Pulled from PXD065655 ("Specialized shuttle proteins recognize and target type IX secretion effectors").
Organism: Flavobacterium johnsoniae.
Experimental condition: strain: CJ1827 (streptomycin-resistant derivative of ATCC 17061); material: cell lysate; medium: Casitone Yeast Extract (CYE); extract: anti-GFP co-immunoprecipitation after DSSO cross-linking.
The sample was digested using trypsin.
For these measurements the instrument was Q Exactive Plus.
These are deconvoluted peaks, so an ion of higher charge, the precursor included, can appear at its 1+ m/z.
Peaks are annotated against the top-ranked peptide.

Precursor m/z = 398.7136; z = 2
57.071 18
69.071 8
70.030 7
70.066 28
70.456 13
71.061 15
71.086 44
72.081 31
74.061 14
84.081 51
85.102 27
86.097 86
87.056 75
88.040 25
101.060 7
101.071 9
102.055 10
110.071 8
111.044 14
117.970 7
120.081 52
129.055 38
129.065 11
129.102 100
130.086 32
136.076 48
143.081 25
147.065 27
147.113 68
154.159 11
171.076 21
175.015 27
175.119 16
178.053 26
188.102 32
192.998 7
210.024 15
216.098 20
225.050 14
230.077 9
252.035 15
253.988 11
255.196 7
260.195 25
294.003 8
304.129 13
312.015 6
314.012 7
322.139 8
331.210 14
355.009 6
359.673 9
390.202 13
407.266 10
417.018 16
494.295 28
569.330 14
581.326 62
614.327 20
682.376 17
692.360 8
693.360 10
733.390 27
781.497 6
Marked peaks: [(129.102, "y1-18"), (86.097, "immonium L/I"), (87.056, "a1"), (147.113, "y1"), (581.326, "y5"), (120.081, "immonium F"), (84.081, "immonium K-17"), (130.086, "y1-17"), (188.102, "a2"), (494.295, "y4"), (260.195, "y2"), (216.098, "b2"), (682.376, "y6"), (74.061, "immonium T"), (304.129, "internal SSF-18"), (390.202, "parent-17^2"), (407.266, "y3"), (322.139, "internal SSF")]
First choice: NTSSFIK
Confidence: near certain, 99%
Calculated monoisotopic mass: 795.4127 Da
Error: -0.0 ppm
Share of listed intensity explained: 49%
Bonds covered: 6 of 6
Observed mass: 795.413 Da
Order not shown by the fragments: none